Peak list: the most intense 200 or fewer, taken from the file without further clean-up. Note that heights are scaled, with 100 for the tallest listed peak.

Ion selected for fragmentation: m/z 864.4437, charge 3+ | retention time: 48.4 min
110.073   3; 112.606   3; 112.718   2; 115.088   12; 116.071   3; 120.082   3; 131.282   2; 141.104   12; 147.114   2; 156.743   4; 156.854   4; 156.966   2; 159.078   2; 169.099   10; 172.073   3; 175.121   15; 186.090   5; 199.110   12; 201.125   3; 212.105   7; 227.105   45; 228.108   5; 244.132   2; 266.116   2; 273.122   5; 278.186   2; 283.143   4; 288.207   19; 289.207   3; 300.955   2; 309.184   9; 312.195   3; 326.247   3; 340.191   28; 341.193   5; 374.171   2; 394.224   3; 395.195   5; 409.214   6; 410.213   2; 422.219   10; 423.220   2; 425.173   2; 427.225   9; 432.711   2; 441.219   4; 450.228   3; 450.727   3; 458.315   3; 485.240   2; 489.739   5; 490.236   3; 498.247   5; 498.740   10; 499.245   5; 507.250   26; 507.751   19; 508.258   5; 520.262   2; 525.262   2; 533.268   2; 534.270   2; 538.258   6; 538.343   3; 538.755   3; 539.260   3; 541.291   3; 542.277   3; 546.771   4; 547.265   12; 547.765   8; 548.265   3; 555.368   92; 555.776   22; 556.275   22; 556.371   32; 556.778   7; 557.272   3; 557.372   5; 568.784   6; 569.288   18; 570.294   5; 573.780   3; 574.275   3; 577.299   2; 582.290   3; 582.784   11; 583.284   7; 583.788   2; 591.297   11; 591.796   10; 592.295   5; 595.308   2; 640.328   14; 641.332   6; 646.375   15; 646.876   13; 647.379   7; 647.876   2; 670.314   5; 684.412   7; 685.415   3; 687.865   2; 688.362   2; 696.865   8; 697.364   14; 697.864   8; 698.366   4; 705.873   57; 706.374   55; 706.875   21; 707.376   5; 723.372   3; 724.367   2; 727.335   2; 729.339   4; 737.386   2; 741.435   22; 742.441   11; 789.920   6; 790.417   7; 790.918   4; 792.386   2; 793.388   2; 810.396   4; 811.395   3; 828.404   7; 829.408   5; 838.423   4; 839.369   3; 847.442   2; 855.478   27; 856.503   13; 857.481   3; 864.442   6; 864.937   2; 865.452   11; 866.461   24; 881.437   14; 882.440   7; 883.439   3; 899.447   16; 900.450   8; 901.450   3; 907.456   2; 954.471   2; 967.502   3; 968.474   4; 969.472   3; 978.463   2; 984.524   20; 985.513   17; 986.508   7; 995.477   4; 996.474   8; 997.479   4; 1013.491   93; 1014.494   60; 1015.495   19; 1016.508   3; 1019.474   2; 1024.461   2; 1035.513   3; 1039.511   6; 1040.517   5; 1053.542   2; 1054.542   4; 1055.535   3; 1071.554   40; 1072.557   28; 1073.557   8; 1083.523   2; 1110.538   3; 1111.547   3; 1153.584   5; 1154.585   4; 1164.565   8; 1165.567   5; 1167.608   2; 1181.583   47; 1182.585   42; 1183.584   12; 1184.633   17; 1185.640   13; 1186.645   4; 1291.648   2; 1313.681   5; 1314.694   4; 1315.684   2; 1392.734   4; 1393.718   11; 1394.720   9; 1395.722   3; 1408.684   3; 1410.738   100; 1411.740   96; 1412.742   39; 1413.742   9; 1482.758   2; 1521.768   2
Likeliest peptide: GNIHFATSANPAPELSENGEPGIIR
Match probability: 0.99
Mods: none; Formula: C112H175N33O38; Calculated monoisotopic mass: 2590.2776 Da; Precursor mass error: +12.2 ppm; Bonds covered: 20 of 24; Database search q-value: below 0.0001; Precursor neutral mass: 2590.309 Da; Order taken from the database: G1-N2, I3-H4, T7-S8, G22-I23
Peak identities: imm(H) = 110.073, imm(F) = 120.082, int PA-CO = 141.104, int SA = 159.078, int PA = 169.099, b2 = 172.073, y1 = 175.121, int AN = 186.090, int PE-CO = 199.110, int LS = 201.125, int NP = 212.105, int PE = 227.105, int PE isotope = 228.108, int SAN = 273.122, y5++ = 278.186, int ANP = 283.143, y2 = 288.207, y2 isotope = 289.207, int PEL = 340.191, int PEL isotope = 341.193, int TSAN = 374.171, a4 = 394.224, int PAPE = 395.195, b4 = 422.219, b4 isotope = 423.220, int PELS = 427.225, b9-H2O++ = 441.219, b9++ = 450.228, b9++ isotope = 450.727, y4 = 458.315, b10-H2O++ = 498.247, b10-NH3++ = 498.740, b10-NH3++ isotope = 499.245, b10++ = 507.250, b10++ isotope = 507.751, y5-NH3 = 538.343, a5 = 541.291, b11-H2O++ = 546.771, b11-NH3++ = 547.265, b11-NH3++ isotope = 547.765, b11-NH3++ 2nd isotope = 548.265, y5 = 555.368, b11++ = 555.776, b11++ isotope = 556.275, y5 isotope = 556.371, b11++ 2nd isotope = 556.778, y5 2nd isotope = 557.372, b5 = 569.288, b5 isotope = 570.294, b12-H2O++ = 582.290, b12-NH3++ = 582.784, b12-NH3++ isotope = 583.284, b12-NH3++ 2nd isotope = 583.788, b12++ = 591.297, b12++ isotope = 591.796, b12++ 2nd isotope = 592.295, b6 = 640.328, b6 isotope = 641.332, int PELSEN = 670.314, y6 = 684.412, y6 isotope = 685.415, y13-H2O++ = 696.865, y13-NH3++ = 697.364, y13-NH3++ isotope = 697.864, y13-NH3++ 2nd isotope = 698.366, y13++ = 705.873, y13++ isotope = 706.374, y13++ 2nd isotope = 706.875, y13++ 3rd isotope = 707.376, b7-H2O = 723.372, y7 = 741.435, y7 isotope = 742.441, y15++ = 789.920, y15++ isotope = 790.417, y15++ 2nd isotope = 790.918, b8-H2O = 810.396, b8-H2O isotope = 811.395, b8 = 828.404, b8 isotope = 829.408, y16-NH3++ = 838.423, y8 = 855.478, precursor+++ = 864.442, b9-H2O = 881.437, b9-H2O isotope = 882.440, b9-H2O 2nd isotope = 883.439, b9 = 899.447, b9 isotope = 900.450, b9 2nd isotope = 901.450, y9-NH3 = 967.502, y9 = 984.524, b10-H2O = 995.477, b10-NH3 = 996.474, b10-NH3 isotope = 997.479, b10 = 1013.491, b10 isotope = 1014.494, b10 2nd isotope = 1015.495, y10-H2O = 1053.542, y10 = 1071.554, y10 isotope = 1072.557, y10 2nd isotope = 1073.557, b11 = 1110.538, b11 isotope = 1111.547, a12 = 1153.584, a12 isotope = 1154.585, b12-NH3 = 1164.565, b12-NH3 isotope = 1165.567, y11-NH3 = 1167.608, b12 = 1181.583, b12 isotope = 1182.585, b12 2nd isotope = 1183.584, y11 = 1184.633, y11 isotope = 1185.640, y11 2nd isotope = 1186.645, y12 = 1313.681, y12 isotope = 1314.694, y13-H2O = 1392.734, y13-NH3 = 1393.718, y13-NH3 isotope = 1394.720, y13-NH3 2nd isotope = 1395.722, y13 = 1410.738, y13 isotope = 1411.740, y13 2nd isotope = 1412.742, y13 3rd isotope = 1413.742

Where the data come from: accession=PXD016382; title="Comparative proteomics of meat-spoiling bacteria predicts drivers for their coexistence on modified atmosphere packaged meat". Recorded for this sample: material: bacterial cells; medium: meat simulation medium; time: exponential growth phase. For digestion, trypsin was used. For these measurements the instrument was Q Exactive HF-X and fragmentation was done by HCD.